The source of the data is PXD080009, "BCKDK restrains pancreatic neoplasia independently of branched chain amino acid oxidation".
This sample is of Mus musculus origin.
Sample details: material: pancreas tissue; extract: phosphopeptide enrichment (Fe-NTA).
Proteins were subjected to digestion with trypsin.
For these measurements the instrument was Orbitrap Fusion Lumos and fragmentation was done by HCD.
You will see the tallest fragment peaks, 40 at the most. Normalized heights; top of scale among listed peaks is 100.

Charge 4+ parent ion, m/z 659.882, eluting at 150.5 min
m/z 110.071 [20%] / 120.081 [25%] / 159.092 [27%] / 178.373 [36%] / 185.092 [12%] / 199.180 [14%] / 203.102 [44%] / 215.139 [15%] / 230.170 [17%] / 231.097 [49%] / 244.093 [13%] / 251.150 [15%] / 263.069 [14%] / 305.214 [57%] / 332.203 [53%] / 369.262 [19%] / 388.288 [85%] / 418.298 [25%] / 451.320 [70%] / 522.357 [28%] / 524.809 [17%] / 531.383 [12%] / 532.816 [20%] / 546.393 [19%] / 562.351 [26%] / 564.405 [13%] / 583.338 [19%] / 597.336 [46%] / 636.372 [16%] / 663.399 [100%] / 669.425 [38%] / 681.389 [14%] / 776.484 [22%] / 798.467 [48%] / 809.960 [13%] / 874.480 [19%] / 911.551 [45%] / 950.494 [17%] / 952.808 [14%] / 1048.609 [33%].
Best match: TEK[+304.2071]LLETIDQLHLEFAK[+304.2071], 99%
Cleavages seen: 11 of 16
Source protein: Alpha-actinin-2 (Actn2, Q9JI91)
Measured neutral mass: 2635.499 Da
Order taken from the database: T1-E2, T7-L11
Ions assigned: imm(H) = 110.071, imm(F) = 120.081, a2+ = 203.102, TI internal = 215.139, b2+ = 231.097, DQ internal = 244.093, LH internal = 251.150, tag ion = 305.214, b3++ = 332.203, y1+ = 451.320, y2+ = 522.357, y6++ = 524.809, K[+304.2071]L internal = 546.393, EK[+304.2071] internal = 562.351, y8-H2O++ = 636.372, b3+ = 663.399, y3+ = 669.425, b4+ = 776.484, y4+ = 798.467, y11++ = 809.960, y12++ = 874.480, y5+ = 911.551, y6+ = 1048.609